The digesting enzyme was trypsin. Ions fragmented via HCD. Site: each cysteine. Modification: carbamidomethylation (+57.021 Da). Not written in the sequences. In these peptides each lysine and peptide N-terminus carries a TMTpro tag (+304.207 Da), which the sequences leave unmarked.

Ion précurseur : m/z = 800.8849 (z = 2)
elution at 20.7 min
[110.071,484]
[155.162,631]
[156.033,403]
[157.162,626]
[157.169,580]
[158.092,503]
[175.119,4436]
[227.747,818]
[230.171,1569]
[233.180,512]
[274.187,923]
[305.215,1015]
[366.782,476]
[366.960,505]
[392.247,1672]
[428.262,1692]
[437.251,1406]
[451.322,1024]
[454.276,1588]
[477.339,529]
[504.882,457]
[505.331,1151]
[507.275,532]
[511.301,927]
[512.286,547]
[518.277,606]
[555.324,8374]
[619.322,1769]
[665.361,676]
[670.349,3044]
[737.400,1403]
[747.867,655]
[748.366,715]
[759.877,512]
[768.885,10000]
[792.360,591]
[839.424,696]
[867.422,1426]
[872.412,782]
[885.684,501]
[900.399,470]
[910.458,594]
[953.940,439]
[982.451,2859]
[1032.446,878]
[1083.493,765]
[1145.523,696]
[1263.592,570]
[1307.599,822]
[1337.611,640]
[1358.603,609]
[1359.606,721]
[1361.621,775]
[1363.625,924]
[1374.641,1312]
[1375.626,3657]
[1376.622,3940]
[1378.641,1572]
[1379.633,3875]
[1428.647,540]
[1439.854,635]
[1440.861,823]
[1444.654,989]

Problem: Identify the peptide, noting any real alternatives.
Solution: SLCSDDTPM[Oxidation]VR 0.99

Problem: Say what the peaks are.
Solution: 175.119: y1, 274.187: y2, 518.277: y4, 619.322: y5, 392.247: b1, 505.331: b2, 665.361: b3, 867.422: b5, 982.451: b6, 1083.493: b7, 158.092: y1-17, 454.276: y4-64, 555.324: y5-64, 670.349: y6-64, 872.412: y8-64, 1032.446: y9-64, 1145.523: y10-64, 1263.592: b9-64, 477.339: a2, 839.424: a5, 768.885: precursor-64^2, 305.215: intact tag